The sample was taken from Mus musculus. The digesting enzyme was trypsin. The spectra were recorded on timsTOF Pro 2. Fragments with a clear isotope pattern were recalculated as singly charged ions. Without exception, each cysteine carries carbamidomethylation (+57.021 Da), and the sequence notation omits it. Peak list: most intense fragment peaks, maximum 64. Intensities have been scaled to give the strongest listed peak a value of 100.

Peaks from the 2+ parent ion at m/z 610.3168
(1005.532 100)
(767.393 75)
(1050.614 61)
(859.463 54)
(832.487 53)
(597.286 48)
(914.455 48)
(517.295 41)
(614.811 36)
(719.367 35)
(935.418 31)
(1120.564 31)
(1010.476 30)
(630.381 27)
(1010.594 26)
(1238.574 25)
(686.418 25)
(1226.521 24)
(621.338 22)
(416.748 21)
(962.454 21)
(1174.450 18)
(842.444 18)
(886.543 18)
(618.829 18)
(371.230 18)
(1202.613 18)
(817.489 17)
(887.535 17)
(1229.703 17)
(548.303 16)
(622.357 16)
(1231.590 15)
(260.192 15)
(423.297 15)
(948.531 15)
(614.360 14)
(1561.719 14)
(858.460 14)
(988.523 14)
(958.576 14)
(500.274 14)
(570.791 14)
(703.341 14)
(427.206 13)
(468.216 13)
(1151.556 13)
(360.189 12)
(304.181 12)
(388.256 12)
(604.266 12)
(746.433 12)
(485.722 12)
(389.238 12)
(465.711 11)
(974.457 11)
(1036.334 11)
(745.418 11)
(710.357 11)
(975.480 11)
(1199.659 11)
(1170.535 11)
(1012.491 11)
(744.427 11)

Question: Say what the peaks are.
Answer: y2 = 260.192, y3 = 389.238, y4 = 517.295, y5 = 630.381, y6 = 744.427, y7 = 858.460, y8 = 1005.532, y9 = 1120.564, b6 = 703.341, y3-H2O = 371.230, y4-NH3 = 500.274, y8-NH3 = 988.523

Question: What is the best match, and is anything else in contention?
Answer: VDFNNLQELK
ID confidence: 0.99

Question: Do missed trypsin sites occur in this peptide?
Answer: Count: 0.